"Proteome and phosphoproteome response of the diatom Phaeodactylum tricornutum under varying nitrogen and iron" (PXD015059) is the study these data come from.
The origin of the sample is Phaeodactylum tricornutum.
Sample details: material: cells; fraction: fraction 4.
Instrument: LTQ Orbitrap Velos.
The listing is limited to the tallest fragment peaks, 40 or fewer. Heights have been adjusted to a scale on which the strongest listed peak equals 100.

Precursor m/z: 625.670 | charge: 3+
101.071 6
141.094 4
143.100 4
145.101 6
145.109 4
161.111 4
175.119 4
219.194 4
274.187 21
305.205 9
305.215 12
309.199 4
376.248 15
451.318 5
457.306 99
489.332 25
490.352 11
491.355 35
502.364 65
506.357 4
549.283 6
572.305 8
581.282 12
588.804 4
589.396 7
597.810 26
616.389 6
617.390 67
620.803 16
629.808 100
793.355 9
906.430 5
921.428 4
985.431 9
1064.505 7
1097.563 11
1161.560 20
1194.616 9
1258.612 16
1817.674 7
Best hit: [iTRAQ8plex]-ALQPPGTLEM[Oxidation]QDVR
Probability: 0.99
PTMs: an iTRAQ 8-plex tag on the N-terminus and oxidation on M10
Formula: C73[13C]7H135N22[15N]O26S
Calculated monoisotopic mass: 1873.9875 Da
Share of listed intensity explained: 57%
Backbone bonds with an ion: 9 of 13
Observed mass: 1873.988 Da
Assignments:
629.81 y11++
617.39 b3+
597.81 y11-CH4SO++
489.33 b2+
274.19 y2+
1161.56 y10+
620.80 y11-H2O++
1258.61 y11+
376.25 b1+
581.28 y10++
305.22 intact tag
1097.56 y10-CH4SO+
793.36 y6+
1194.62 y11-CH4SO+
589.40 a3+
1064.51 y9+
549.28 y10-CH4SO++
101.07 imm Q
906.43 y7+
175.12 y1+